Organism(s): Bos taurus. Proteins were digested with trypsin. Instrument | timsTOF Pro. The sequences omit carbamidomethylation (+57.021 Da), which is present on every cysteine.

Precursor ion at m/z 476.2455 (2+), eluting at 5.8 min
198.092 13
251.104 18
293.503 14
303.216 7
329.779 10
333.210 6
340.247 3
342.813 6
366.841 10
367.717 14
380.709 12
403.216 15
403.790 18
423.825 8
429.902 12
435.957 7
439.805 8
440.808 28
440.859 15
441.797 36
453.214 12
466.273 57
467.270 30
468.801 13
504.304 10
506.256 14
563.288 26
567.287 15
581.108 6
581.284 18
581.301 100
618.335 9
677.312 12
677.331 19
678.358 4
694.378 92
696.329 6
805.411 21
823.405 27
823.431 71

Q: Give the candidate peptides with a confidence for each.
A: GAELDYRK - 0.99

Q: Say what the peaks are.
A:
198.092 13 none
251.104 18 none
293.503 14 none
303.216 7 y2
329.779 10 none
333.210 6 none
340.247 3 none
342.813 6 none
366.841 10 none
367.717 14 none
380.709 12 none
403.216 15 y6-H2O++
403.790 18 none
423.825 8 none
429.902 12 none
435.957 7 none
439.805 8 none
440.808 28 none
440.859 15 none
441.797 36 none
453.214 12 none
466.273 57 y3
467.270 30 none
468.801 13 none
504.304 10 none
506.256 14 none
563.288 26 y4-H2O
567.287 15 none
581.108 6 none
581.284 18 none
581.301 100 y4
618.335 9 none
677.312 12 none
677.331 19 none
678.358 4 none
694.378 92 y5
696.329 6 none
805.411 21 y6-H2O
823.405 27 none
823.431 71 y6

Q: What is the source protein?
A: Tubulin-specific chaperone E (TBCE, Q32KS0), residues 381 to 388.

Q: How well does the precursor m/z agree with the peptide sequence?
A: Computed m/z 476.2483, giving -6.0 ppm error.

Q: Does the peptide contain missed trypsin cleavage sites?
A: 1, on the C-terminal side of R7.